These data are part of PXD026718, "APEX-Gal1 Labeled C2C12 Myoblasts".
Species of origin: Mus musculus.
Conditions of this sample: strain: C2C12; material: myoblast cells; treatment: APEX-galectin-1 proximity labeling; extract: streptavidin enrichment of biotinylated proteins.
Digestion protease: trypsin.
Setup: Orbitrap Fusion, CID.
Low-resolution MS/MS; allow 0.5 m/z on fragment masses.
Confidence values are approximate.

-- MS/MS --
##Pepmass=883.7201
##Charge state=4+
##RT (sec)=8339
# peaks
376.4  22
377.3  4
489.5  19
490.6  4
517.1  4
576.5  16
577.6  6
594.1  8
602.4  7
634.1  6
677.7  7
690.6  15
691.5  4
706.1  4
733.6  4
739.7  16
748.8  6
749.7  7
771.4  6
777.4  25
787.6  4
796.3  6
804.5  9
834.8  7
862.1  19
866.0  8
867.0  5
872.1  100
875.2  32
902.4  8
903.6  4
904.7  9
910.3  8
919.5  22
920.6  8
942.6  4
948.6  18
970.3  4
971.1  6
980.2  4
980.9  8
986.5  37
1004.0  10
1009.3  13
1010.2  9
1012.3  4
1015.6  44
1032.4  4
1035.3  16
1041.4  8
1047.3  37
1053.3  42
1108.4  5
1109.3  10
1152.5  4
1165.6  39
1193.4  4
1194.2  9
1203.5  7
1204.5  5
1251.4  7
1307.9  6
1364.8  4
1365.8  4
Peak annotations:
  376.4 y1 +K[+229.1629]
  489.5 y2 +L
  576.5 y3 +S
  690.6 y4 +N
  804.5 y5 +N
  919.5 y6 +D
  602.4 y9++ +GNL
  634.1 b8++
  706.1 b10++ +SG
  1035.3 b14++
  739.7 b15+++ +F
  1165.6 b16++ +L
  777.4 b16+++
  872.1 b19+++ +GNL
  1364.8 b20++ +D
  948.6 b21+++ +N
  986.5 b22+++ +N
  1015.6 b23+++ +S
  787.6 y5-NH3
  377.3 y1 13C
  490.6 y2 13C
  577.6 y3 13C
  691.5 y4 13C
  920.6 y6 13C
Best candidate: [+229.1629]-KFEFIQDESGGDK[+229.1629]EFLGNLDNNSLK[+229.1629] [likely, 80%] or K[+229.1629]FEFIQDESGGDK[+229.1629]EFLGNLDNNSLK[+229.1629] [long shot, 20%]
Protein match: Lactadherin (Mfge8, P21956) | Organism: Mus musculus | Neutral mass: 3530.851 Da